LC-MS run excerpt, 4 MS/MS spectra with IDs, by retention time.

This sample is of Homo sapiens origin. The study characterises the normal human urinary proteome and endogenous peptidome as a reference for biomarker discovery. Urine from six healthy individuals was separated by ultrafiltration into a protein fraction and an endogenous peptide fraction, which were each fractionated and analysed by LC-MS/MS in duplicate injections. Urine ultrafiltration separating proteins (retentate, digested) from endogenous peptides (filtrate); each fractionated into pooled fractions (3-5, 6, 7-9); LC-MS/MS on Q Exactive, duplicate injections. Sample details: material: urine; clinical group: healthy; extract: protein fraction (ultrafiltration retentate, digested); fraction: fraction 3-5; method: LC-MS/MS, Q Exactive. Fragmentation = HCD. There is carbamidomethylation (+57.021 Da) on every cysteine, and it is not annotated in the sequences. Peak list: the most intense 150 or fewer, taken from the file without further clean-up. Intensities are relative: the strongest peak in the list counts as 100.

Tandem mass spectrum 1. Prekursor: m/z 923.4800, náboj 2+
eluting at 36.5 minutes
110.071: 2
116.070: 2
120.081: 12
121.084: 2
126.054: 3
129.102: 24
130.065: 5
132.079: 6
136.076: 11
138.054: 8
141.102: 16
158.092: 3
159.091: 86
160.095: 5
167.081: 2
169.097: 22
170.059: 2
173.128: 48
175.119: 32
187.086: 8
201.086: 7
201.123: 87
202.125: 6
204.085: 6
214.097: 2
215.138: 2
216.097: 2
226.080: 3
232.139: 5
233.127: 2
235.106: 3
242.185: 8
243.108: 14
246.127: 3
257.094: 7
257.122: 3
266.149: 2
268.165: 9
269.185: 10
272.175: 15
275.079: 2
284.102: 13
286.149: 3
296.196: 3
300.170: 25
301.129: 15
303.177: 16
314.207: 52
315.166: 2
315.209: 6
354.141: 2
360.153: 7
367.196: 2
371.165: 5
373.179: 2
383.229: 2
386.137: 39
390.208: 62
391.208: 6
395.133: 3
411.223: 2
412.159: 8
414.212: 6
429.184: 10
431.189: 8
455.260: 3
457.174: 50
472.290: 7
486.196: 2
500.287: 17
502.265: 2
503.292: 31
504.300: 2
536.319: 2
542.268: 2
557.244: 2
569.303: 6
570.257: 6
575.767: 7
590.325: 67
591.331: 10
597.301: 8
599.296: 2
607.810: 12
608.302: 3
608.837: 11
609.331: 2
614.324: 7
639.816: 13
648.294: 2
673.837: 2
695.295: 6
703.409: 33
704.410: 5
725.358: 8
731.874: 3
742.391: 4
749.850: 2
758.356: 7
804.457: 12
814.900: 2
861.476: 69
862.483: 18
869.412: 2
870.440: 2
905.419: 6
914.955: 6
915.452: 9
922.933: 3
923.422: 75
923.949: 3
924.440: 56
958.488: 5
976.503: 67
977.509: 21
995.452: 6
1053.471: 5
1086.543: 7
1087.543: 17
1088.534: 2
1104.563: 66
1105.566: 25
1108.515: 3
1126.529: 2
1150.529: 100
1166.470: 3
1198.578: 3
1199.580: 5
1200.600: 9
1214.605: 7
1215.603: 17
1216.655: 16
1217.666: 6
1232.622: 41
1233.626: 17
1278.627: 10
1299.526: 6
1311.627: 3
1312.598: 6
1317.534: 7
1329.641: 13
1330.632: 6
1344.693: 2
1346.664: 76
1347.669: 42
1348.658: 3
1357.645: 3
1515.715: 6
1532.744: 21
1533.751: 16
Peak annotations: 201.123 b(2) | 159.091 imm W | 1346.664 y(12) | 861.476 y(8) | 590.325 y(5) | 976.503 y(9) | 1104.563 y(10) | 390.208 y(3) | 314.207 b(3) | 173.128 a(2) | 1347.669 y(12) iso1 | 1232.622 y(11) | 703.409 y(6) | 175.119 y(1) | 503.292 y(4) | 1105.566 y(10) iso1 | 300.170 internal LW | 1532.744 y(13) | 977.509 y(9) iso1 | 862.483 y(8) iso1 | 500.287 b(4) | 1215.603 y(11)-NH3 | 1087.543 y(10)-NH3 | 1233.626 y(11) iso1 | 1533.751 y(13) iso1 | 303.177 y(2) | 301.129 internal WN | 272.175 internal LW-CO | 243.108 internal NQ | 1329.641 y(12)-NH3 | 804.457 y(7) | 607.810 y(11)-H2O²⁺ | 591.331 y(5) iso1 | 429.184 internal WNQ | 915.452 precursor-NH3²⁺ iso1 | 725.358 b(6)-NH3 | 597.301 b(5)-NH3 | 758.356 y(13)-NH3²⁺ | 614.324 b(5) | 472.290 a(4) | 1214.605 y(11)-H2O | 1086.543 y(10)-H2O | 1330.632 y(12)-NH3 iso1 | 414.212 internal LWN | 914.955 precursor-NH3²⁺ | 202.125 b(2) iso1 | 391.208 y(3) iso1 | 1515.715 y(13)-NH3 | 315.209 b(3) iso1 | 704.410 y(6) iso1 | 958.488 y(9)-H2O | 371.165 internal NQQ | 160.095 imm W iso1 | 742.391 b(6) | 158.092 y(1)-NH3 | 296.196 b(3)-H2O | 608.302 y(11)-NH3²⁺ | 257.122 internal QQ | 286.149 y(2)-NH3 | 215.138 internal TL | 504.300 y(4) iso1 | 542.268 internal LWNQ | 557.244 internal WNQQ | 673.837 y(12)²⁺ | 814.900 y(14)-NH3²⁺ | 373.179 y(3)-NH3 | 216.097 internal SQ | 870.440 b(7) | 486.196 internal NQQD
Putative peptide: SLLWNQQDGTLSLSQR (confidence 99%)
PTMs: none | Theoretical neutral mass: 1844.9381 Da | Share of listed intensity explained: 64% | Observed mass: 1844.945 Da

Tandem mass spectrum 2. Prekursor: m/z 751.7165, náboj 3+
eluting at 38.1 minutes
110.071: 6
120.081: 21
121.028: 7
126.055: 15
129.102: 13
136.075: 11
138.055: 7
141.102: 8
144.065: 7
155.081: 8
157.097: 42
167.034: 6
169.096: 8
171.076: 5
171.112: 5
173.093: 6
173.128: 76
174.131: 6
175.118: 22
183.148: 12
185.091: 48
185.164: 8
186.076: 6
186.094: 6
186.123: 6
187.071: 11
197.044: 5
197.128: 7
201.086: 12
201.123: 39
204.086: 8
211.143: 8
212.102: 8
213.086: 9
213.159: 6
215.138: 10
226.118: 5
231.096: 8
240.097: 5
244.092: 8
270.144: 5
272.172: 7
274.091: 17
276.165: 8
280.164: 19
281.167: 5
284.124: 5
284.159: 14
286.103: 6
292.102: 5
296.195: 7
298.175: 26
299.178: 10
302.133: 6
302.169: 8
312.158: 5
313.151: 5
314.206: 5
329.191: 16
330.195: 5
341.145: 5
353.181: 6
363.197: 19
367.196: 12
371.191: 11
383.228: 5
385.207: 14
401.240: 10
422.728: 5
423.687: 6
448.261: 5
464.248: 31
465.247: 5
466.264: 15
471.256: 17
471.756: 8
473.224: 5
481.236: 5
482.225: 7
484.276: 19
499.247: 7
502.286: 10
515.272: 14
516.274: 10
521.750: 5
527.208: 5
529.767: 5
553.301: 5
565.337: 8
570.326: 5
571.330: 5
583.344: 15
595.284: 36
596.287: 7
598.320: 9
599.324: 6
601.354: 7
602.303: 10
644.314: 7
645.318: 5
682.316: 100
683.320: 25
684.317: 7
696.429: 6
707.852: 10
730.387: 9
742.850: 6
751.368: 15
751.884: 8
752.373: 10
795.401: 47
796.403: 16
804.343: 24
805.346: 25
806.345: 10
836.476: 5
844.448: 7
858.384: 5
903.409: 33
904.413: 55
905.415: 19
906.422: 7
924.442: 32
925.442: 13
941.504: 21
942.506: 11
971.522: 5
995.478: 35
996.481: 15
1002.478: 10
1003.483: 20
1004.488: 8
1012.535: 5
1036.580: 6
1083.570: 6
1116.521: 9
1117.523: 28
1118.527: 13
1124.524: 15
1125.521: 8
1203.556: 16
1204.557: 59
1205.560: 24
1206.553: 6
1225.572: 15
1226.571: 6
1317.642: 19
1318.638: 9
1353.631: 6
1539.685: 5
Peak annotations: 682.316 y(6) | 173.128 a(2) | 795.401 y(7) | 201.123 b(2) | 595.284 y(5) | 995.478 y(9) | 924.442 y(8) | 464.248 y(4) | 683.320 y(6) iso1 | 175.118 y(1) | 363.197 y(3) | 484.276 b(5)-H2O | 796.403 y(7) iso1 | 1225.572 y(11) | 583.344 b(6)-H2O | 1124.524 y(10) | 996.481 y(9) iso1 | 284.159 internal STL-H2O | 925.442 y(8) iso1 | 371.191 b(4)-H2O | 401.240 internal VSTL | 502.286 b(5) | 276.165 y(2) | 244.092 internal GEG | 1125.521 y(10) iso1 | 302.169 internal STL | 596.287 y(5) iso1 | 601.354 b(6) | 296.195 internal TLV-H2O | 684.317 y(6) iso2 | 1353.631 y(13) | 174.131 a(2) iso1 | 696.429 b(7)-H2O | 302.133 internal ATE | 1226.571 y(11) iso1 | 270.144 b(3)-H2O | 314.206 internal TLV | 284.124 internal ATE-H2O | 1539.685 y(15) | 465.247 y(4) iso1
Putative peptide: TVSTLVLGEGATEAEISMTSTR (confidence 99%)
PTMs: none | Theoretical neutral mass: 2252.1206 Da | Share of listed intensity explained: 37% | Observed mass: 2252.128 Da
Probably mixed in: SPLSNVVCEWGPR/2 at m/z 750.87, with 185.091 b(2) | 272.172 y(2) | 298.175 b(3) | 329.191 y(3) | 385.207 b(4) | 499.247 b(5) | 515.272 y(4) | 598.320 b(6) | 644.314 y(5) | 804.343 y(6) | 903.409 y(7) | 1002.478 y(8) | 1116.521 y(9) | 1203.556 y(10)

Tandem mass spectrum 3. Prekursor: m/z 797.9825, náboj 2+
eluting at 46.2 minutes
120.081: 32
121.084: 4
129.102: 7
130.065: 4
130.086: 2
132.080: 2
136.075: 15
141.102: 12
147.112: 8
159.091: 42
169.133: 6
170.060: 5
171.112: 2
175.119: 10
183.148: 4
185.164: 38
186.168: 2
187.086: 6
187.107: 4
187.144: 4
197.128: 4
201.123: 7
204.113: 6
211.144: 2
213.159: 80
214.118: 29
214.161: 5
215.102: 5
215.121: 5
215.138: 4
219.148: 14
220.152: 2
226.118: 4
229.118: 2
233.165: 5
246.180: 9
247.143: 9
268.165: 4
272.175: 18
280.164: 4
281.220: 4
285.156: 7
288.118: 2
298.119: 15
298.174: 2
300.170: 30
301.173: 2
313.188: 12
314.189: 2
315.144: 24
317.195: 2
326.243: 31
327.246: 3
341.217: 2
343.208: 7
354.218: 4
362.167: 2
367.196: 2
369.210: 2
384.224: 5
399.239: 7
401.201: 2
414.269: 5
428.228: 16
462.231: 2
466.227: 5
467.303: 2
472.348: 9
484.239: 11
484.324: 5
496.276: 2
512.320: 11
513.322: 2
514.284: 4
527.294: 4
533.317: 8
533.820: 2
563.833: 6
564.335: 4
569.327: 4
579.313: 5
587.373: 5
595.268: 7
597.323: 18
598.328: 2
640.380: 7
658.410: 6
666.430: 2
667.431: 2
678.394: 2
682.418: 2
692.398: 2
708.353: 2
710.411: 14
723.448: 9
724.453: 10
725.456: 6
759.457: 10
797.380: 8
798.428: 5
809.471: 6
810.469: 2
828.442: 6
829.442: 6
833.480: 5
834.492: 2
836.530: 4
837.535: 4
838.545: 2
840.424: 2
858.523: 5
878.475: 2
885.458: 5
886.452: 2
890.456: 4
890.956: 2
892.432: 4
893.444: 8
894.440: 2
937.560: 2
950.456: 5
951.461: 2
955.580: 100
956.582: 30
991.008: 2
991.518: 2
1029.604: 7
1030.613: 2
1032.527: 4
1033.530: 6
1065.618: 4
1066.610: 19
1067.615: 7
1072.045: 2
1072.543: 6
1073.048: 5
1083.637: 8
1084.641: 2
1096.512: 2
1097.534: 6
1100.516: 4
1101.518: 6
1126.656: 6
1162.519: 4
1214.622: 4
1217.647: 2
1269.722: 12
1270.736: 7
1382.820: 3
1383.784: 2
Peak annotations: 955.580 y(9) | 213.159 b(2) | 159.091 imm W | 185.164 a(2) | 326.243 b(3) | 300.170 internal LW | 956.582 y(9) iso1 | 315.144 internal WQ | 1066.610 y(10)-NH3 | 597.323 internal PVTADL | 272.175 internal LW-CO | 428.228 internal LWQ | 1269.722 y(11) | 512.320 b(4) | 484.239 internal PVTAD | 759.457 y(7) | 246.180 y(2) | 472.348 y(4) | 147.112 y(1) | 1083.637 y(10) | 533.317 y(10)-H2O²⁺ | 1067.615 y(10)-NH3 iso1 | 399.239 internal VLW | 640.380 b(5) | 201.123 internal VT | 129.102 y(1)-H2O | 1270.736 y(11) iso1 | 658.410 y(6) | 169.133 internal PV-CO | 484.324 a(4) | 587.373 y(5) | 214.161 b(2) iso1 | 858.523 y(8) | 197.128 internal PV | 280.164 internal PVT-H2O | 226.118 internal QP | 1065.618 y(10)-H2O | 527.294 internal VLWQ | 327.246 b(3) iso1 | 533.820 y(10)-H2O²⁺ iso1 | 598.328 internal PVTADL iso1 | 401.201 internal TADL | 301.173 internal LW iso1 | 130.086 y(1)-NH3 | 369.210 internal PVTA | 229.118 internal DL | 1084.641 y(10) iso1 | 298.174 internal PVT | 186.168 a(2) iso1 | 288.118 internal TAD | 513.322 b(4) iso1
Putative peptide: IVLWQPVTADLIVK (confidence 99%)
PTMs: none | Theoretical neutral mass: 1593.9494 Da | Share of listed intensity explained: 56% | Observed mass: 1593.950 Da

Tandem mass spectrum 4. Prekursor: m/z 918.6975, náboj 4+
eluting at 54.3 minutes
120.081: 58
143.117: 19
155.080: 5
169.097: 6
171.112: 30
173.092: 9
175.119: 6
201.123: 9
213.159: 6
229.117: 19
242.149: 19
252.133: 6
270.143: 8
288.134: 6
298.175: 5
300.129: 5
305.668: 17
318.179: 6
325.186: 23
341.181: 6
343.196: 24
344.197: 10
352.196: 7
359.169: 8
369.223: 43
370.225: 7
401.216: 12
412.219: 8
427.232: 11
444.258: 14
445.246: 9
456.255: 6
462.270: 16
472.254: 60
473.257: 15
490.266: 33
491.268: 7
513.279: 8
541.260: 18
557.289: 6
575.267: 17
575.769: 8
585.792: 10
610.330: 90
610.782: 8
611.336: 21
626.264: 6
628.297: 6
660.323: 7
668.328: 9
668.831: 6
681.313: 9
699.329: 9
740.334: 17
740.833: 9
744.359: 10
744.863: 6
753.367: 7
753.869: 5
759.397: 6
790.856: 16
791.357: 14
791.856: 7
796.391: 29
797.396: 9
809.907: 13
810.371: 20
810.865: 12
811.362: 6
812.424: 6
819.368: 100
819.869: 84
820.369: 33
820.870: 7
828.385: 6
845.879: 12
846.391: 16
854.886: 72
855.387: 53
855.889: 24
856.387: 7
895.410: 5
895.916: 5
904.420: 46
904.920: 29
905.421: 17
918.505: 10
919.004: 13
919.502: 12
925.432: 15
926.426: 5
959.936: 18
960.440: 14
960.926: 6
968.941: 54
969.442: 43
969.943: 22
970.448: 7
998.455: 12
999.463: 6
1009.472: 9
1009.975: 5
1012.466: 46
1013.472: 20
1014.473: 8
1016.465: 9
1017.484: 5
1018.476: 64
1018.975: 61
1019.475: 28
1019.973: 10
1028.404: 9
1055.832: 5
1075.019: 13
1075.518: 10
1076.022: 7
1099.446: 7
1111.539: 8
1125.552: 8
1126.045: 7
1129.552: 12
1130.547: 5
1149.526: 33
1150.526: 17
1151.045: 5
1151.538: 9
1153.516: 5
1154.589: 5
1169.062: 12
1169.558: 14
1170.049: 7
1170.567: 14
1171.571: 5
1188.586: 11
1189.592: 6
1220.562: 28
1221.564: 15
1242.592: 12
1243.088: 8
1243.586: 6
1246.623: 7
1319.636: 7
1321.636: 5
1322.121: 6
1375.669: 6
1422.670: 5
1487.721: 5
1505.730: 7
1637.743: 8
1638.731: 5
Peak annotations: 819.368 y(16)²⁺ | 610.330 y(6) | 819.869 y(16)²⁺ iso1 | 854.886 y(17)²⁺ | 1018.476 y(20)²⁺ | 1018.975 y(20)²⁺ iso1 | 472.254 b(5)-H2O | 120.081 imm F | 968.941 y(19)²⁺ | 855.387 y(17)²⁺ iso1 | 904.420 y(18)²⁺ | 1012.466 y(10) | 369.223 y(3) | 969.442 y(19)²⁺ iso1 | 490.266 b(5) | 820.369 y(16)²⁺ iso2 | 1149.526 y(11) | 171.112 b(2) | 904.920 y(18)²⁺ iso1 | 796.391 y(8) | 1220.562 y(12) | 1019.475 y(20)²⁺ iso2 | 343.196 b(4) | 855.889 y(17)²⁺ iso2 | 325.186 b(4)-H2O | 969.943 y(19)²⁺ iso2 | 611.336 y(6) iso1 | 810.371 y(16)-H2O²⁺ | 1013.472 y(10) iso1 | 229.117 internal VE | 242.149 b(3) | 143.117 a(2) | 541.260 internal PATAAE | 959.936 y(19)-H2O²⁺ | 740.334 y(14)²⁺ | 905.421 y(18)²⁺ iso2 | 305.668 y(6)²⁺ | 1150.526 y(11) iso1 | 575.267 y(11)²⁺ | 462.270 a(5) | 790.856 y(15)²⁺ | 1221.564 y(12) iso1 | 473.257 b(5)-H2O iso1 | 925.432 y(9) | 1169.558 y(23)²⁺ iso1 | 791.357 y(15)²⁺ iso1 | 960.440 y(19)-H2O²⁺ iso1 | 1075.019 y(21)²⁺ | 1169.062 y(23)²⁺ | 1242.592 y(24)²⁺ | 845.879 y(17)-H2O²⁺ | 810.865 y(16)-H2O²⁺ iso1 | 1188.586 b(13) | 1075.518 y(21)²⁺ iso1 | 1019.973 y(20)²⁺ iso3 | 344.197 b(4) iso1 | 173.092 internal AT | 1009.472 y(20)-H2O²⁺ | 740.833 y(14)²⁺ iso1 | 797.396 y(8) iso1 | 201.123 internal VE-CO | 1151.538 y(11) iso2 | 1125.552 y(22)²⁺ | 270.143 internal PAT | 610.782 y(12)²⁺ | 513.279 y(5) | 575.769 y(11)²⁺ iso1 | 1637.743 y(16) | 1014.473 y(10) iso2 | 412.219 internal PATAA | 1243.088 y(24)²⁺ iso1 | 820.870 y(16)²⁺ iso3 | 970.448 y(19)²⁺ iso3 | 491.268 b(5) iso1 | 660.323 y(13)²⁺ | 370.225 y(3) iso1 | 1126.045 y(22)²⁺ iso1 | 352.196 y(3)-NH3 | 791.856 y(15)²⁺ iso2 | 1505.730 b(16)-H2O | 856.387 y(17)²⁺ iso3 | 1319.636 y(13) | 1076.022 y(21)²⁺ iso2 | 252.133 internal PAT-H2O | 456.255 y(4) | 812.424 b(9)-H2O | 341.181 internal PATA | 1243.586 y(24)²⁺ iso2 | 169.097 internal PA | 1189.592 b(13) iso1 | 175.119 y(1) | 213.159 internal LV | 811.362 y(16)-H2O²⁺ iso2 | 759.397 b(8) | 895.410 y(18)-H2O²⁺ | 1009.975 y(20)-H2O²⁺ iso1 | 1321.636 y(26)²⁺ | 155.080 internal PG | 895.916 y(18)-H2O²⁺ iso1
Putative peptide: GLATFPATAAESAFSTLVEVAGTCVAHSEGEPGSPPR (confidence 99%)
PTMs: only the fixed ones | Theoretical neutral mass: 3670.7573 Da | Share of listed intensity explained: 83% | Observed mass: 3670.761 Da